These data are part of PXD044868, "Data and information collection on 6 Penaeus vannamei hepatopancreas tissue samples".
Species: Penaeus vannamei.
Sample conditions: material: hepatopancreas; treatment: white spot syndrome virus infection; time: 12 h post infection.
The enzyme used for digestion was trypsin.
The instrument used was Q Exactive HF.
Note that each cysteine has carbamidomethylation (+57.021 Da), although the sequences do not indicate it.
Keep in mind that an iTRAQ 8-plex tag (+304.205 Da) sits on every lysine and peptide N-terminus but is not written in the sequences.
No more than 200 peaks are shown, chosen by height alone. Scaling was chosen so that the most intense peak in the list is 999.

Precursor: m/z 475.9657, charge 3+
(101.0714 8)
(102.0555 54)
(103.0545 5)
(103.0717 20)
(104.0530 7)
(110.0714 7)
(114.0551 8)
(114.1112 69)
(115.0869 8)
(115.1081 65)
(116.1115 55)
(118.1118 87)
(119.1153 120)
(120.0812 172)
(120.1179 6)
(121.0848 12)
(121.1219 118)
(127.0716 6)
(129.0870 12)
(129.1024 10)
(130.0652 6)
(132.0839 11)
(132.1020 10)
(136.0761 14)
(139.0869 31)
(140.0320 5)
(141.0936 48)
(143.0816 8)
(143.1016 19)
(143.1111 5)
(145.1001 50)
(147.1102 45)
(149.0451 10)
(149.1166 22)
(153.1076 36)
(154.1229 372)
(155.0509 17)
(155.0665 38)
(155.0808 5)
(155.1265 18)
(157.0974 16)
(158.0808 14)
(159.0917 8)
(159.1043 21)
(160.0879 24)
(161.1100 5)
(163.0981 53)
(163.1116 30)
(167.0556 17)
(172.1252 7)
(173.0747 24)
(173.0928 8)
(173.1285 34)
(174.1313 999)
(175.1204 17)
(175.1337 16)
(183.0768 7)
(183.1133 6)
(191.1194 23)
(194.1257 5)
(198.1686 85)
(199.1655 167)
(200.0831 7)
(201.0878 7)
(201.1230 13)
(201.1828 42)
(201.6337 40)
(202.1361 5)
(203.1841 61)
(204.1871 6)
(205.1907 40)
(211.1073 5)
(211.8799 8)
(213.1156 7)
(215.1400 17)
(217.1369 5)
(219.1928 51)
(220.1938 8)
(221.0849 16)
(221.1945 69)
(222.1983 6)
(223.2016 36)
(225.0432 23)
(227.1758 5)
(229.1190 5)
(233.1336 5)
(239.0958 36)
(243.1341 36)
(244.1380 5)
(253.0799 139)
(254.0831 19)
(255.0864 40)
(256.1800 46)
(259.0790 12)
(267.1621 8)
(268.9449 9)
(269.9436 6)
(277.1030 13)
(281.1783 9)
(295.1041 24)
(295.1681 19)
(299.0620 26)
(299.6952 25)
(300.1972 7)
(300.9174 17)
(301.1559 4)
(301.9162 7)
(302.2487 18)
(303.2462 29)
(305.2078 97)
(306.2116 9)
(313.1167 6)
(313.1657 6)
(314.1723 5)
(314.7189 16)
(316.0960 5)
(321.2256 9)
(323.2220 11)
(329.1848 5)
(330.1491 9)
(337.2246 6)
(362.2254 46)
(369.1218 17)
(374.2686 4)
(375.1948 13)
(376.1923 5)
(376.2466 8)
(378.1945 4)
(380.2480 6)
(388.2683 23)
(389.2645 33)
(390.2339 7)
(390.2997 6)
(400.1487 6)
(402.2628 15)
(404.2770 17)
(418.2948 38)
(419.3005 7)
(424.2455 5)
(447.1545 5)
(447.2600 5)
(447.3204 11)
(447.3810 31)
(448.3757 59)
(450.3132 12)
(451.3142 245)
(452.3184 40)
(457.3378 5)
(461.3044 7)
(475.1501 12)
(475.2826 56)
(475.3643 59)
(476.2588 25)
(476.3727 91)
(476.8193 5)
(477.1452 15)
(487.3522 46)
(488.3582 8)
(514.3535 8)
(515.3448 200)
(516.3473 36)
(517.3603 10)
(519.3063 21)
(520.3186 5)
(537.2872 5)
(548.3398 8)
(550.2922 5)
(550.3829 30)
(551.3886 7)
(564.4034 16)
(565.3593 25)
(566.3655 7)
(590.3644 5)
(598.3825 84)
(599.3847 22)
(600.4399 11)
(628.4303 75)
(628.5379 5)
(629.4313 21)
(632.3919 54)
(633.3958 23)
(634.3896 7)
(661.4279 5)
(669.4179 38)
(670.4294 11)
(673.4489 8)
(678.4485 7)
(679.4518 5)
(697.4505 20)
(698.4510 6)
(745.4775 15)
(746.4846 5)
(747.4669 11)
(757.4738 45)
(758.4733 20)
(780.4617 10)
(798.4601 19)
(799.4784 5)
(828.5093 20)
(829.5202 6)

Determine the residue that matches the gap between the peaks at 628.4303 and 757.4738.
Peak-to-peak difference 129.0435; matches glutamate (E), residue mass 129.0426.

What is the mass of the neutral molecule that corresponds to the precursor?
Result 1424.875 Da; calc: (m/z − 1.00728) × 3.

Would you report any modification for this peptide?
The answer is no.

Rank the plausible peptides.
PILEAFK (0.99)

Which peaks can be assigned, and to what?
102.0555  immonium E
114.1112  reporter
115.1081  reporter
116.1115  reporter
118.1118  reporter
119.1153  reporter
120.1179  reporter
121.1219  reporter
299.6952  y2++
300.1972  y2++ iso1
305.2078  intact tag
306.2116  intact tag iso1
374.2686  a1
402.2628  b1
451.3142  y1
452.3184  y1 iso1
487.3522  a2
488.3582  a2 iso1
515.3448  b2
516.3473  b2 iso1
598.3825  y2
599.3847  y2 iso1
600.4399  a3
628.4303  b3
629.4313  b3 iso1
669.4179  y3
757.4738  b4
758.4733  b4 iso1
798.4601  y4
828.5093  b5
829.5202  b5 iso1

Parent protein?
Xanthine dehydrogenase (C7M84_013571, A0A3R7NW33), residues 168 to 174; it is shared, with other genes numbering 1.

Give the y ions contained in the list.
y1, y2, y3 and y4.